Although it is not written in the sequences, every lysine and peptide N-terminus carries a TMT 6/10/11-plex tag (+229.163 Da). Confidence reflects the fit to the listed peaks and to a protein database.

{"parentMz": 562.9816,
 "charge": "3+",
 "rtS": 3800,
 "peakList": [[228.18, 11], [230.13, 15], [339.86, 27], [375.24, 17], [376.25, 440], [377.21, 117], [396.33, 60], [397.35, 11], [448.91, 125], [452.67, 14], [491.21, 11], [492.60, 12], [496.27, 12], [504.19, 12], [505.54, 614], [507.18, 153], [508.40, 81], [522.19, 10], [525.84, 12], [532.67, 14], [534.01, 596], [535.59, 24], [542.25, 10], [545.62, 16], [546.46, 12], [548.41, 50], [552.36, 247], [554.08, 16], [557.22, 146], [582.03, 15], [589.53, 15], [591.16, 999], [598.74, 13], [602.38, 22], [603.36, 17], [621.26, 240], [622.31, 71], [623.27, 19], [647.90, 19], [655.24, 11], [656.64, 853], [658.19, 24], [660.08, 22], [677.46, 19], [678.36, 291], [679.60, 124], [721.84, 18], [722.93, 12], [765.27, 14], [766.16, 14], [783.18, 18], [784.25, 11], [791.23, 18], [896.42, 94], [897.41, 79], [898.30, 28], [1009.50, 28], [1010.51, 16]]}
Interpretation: ATMSYLLGGGMK
How sure: 0.99
Elemental formula: C69[13C]8H129N15[15N]2O20S2 | Calculated mass: 1685.9250 Da | Mass error: -1.2 ppm | Share of listed intensity explained: 81% | Bonds covered: 5 of 11 | Protein match: Tetratricopeptide repeat protein 19, mitochondrial (TTC19, Q6DKK2) | Protein positions: 161-172 | Protein's organism: Homo sapiens | Observed mass: 1685.923 Da
What each peak is: y5++ 339.86, y1 376.25, y1 13C 377.21, y6++ 396.33, b6++ 448.91, b7++ 505.54, y2 507.18, b8++ 534.01, prec-H2O+++ 557.22, b10++ 591.16, b4-H2O 602.38, y4 621.26, y4 13C 622.31, b11++ 656.64, y5 678.36, b6 896.42, b7 1009.50, b7 13C 1010.51

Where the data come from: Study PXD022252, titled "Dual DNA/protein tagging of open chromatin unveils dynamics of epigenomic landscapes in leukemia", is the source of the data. The sample was obtained from Homo sapiens. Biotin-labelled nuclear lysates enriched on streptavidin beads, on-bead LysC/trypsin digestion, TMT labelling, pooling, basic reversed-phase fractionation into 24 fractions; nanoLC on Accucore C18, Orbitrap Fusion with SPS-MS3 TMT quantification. Sample details: material: nuclear lysate; extract: streptavidin enrichment of biotin-tagged chromatin proteins. Protease used: trypsin. Acquisition details: instrument LTQ Orbitrap, fragmentation CID. Fragment tolerance: 0.5 m/z.